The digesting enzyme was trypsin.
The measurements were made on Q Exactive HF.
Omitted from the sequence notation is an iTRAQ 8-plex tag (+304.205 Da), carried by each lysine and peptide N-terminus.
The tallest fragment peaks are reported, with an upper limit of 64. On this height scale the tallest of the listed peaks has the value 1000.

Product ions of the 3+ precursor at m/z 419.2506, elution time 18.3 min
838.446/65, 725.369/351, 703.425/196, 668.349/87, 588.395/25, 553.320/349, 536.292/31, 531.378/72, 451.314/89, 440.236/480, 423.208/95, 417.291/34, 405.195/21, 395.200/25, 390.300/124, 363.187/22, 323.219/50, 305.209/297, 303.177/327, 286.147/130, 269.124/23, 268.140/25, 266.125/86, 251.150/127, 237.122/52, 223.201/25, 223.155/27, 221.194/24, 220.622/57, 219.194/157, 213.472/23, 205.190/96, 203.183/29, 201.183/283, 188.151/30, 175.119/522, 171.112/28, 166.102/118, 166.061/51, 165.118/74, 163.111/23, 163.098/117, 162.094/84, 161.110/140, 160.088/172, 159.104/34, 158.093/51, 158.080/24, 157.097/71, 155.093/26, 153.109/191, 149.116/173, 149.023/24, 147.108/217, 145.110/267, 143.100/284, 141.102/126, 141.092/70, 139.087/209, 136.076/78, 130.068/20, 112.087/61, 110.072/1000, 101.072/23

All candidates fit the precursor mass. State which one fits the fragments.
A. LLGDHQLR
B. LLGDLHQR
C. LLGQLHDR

Answer B: LLGDLHQR.

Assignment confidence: 0.99
Peak assignments: [(101.072, "immonium Q"), (110.072, "immonium H"), (112.087, "immonium R-17"), (158.093, "y(1)-17"), (171.112, "LG internal"), (175.119, "y(1)"), (220.622, "y(3)^2"), (223.155, "LH-28 internal"), (251.150, "LH internal"), (266.125, "HQ internal"), (286.147, "y(2)-17"), (303.177, "y(2)"), (363.187, "y(6)^2"), (390.300, "a(1)"), (423.208, "y(3)-17"), (440.236, "y(3)"), (531.378, "b(2)"), (536.292, "y(4)-17"), (553.320, "y(4)"), (588.395, "b(3)"), (668.349, "y(5)"), (703.425, "b(4)"), (725.369, "y(6)"), (838.446, "y(7)")]